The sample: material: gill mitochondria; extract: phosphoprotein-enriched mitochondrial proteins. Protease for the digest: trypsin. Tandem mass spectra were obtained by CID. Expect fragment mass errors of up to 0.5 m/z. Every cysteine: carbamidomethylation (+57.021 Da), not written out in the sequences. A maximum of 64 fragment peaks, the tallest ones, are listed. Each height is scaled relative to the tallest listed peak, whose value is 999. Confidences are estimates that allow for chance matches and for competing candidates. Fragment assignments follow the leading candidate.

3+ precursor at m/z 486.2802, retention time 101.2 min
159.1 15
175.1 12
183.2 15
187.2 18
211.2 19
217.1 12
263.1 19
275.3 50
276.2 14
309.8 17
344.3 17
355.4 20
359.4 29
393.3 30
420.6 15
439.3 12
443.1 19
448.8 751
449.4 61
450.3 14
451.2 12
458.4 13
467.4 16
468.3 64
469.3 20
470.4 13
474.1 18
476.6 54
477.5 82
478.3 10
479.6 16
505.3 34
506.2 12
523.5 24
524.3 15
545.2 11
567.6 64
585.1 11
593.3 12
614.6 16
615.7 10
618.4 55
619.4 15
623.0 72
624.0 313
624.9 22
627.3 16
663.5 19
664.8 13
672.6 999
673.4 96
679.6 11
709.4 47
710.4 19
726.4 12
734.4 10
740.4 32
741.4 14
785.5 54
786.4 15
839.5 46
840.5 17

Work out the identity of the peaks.
y2 = 275.3 | y6 2+ = 359.4 | b4-H2O = 393.3 | y12 3+ = 448.8 | y4 = 505.3 | y4 13C = 506.2 | y10 2+ = 567.6 | y5 = 618.4 | y5 13C = 619.4 | y11 2+ = 624.0 | y12 2+ = 672.6 | b7 = 740.4 | b7 13C = 741.4 | b8 = 839.5 | b8 13C = 840.5

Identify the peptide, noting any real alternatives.
IPLSLSEVLDDKK (confidence 0.99)

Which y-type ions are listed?
y2, y4, y5, y6, y10, y11 and y12.

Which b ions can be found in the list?
b7 and b8.

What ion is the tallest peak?
m/z: 672.6 | Ion: y12 2+ | Description: the last 12 residues (PLSLSEVLDDKK), charge 2+

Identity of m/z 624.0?
The peak at m/z 624.0 belongs to y11 2+, i.e. the last 11 residues (LSLSEVLDDKK), charge 2+.